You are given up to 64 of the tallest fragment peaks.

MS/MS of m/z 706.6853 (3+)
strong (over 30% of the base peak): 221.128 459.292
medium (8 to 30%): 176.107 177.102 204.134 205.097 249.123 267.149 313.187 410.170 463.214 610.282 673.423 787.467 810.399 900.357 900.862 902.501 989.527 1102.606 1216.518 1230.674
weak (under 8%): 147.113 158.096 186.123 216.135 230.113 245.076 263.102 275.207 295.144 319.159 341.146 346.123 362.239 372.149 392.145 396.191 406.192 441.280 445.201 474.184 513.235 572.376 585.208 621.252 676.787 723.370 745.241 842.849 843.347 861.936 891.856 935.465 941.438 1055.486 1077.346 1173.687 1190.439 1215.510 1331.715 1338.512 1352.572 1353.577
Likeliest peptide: TFFFDETGALSN[Deamidated]NTLPSKK, very likely, 95%
Modified residues: deamidation on N12
Formula: C96H144N22O32
Calculated mass: 2117.0317 Da
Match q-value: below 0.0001
From protein: Glucosyltransferase-SI (gtfC, P13470)
Location: 215-233
Species: Streptococcus mutans
Order taken from the database: T1-F2, F4-E6, G8-A9
Peak assignments: 147.113 y1, 216.135 internal-SK, 221.128 a2, 230.113 internal-TGA, 245.076 internal-DE, 249.123 b2, 263.102 internal-FD, 267.149 internal-FF-CO, 275.207 y2, 295.144 internal-FF, 313.187 internal-PSK, 346.123 internal-DET, 362.239 y3, 392.145 internal-FDE, 396.191 b3, 410.170 internal-FFD, 441.280 y4-H2O, 459.292 y4, 572.376 y5, 673.423 y6, 787.467 y7, 861.936 y16^2+, 902.501 y8, 935.465 y17^2+, 989.527 y9, 1102.606 y10, 1230.674 y12, 1331.715 y13

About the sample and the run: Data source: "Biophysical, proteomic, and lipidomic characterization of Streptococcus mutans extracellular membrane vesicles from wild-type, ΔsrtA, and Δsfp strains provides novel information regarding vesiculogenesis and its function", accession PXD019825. Sample species: Streptococcus mutans serotype C. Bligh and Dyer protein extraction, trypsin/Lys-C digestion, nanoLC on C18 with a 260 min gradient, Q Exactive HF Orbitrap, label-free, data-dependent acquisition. Proteolysis was carried out with trypsin. Data were collected on Q Exactive HF.